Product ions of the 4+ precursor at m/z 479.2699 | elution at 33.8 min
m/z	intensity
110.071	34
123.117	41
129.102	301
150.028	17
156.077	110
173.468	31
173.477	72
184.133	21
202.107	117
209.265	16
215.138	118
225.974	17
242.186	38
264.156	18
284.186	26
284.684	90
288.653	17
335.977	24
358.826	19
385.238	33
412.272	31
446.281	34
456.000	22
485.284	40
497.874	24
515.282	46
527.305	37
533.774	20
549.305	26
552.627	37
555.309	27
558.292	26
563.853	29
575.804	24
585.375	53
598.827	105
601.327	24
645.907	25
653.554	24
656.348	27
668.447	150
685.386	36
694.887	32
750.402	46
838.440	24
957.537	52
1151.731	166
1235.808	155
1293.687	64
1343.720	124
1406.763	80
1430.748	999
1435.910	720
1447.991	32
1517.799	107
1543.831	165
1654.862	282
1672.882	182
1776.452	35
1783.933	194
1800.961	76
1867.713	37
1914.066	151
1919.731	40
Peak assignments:
156.077 → y1 +H
527.305 → y4 +SRK
264.156 → y4++
656.348 → y5 +E
598.827 → y10++
1343.720 → y11 +F
1430.748 → y12 +S
1543.831 → y13 +L
515.282 → y13+++
1672.882 → y14 +E
558.292 → y14+++
1800.961 → y15 +K
242.186 → b2 +LK
533.774 → y9-NH3++
1654.862 → y14-H2O
1783.933 → y15-NH3
110.071 → imm. H
Interpretation: LKELSFIRAAEESRKH
P(correct): 0.99
Modified residues: none
Mass error: +1.1 ppm
Explained intensity: 43%
Backbone bonds with an ion: 9 of 15
Protein match: Serpin B9 (SERPINB9, P50453)
Position in protein: 116-131
Observed mass: 1913.050 Da
Order taken from the database: I7-E11, S13-K15

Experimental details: Species sampled: Homo sapiens. Peptides presented by HLA-DQ8 were immunopurified from one EBV-transformed B lymphoblastoid cell line to identify linear, spliced and modified peptides. The design is a single sample split into HPLC fractions, with no comparison between conditions. Experimental condition: material: B lymphoblastoid cells (EBV-transformed), HLA-DQ8 immunopurified peptides; extract: anti-HLA-DQ immunoaffinity, acid elution. The peptides were measured without protease digestion. Data acquired on Orbitrap Fusion.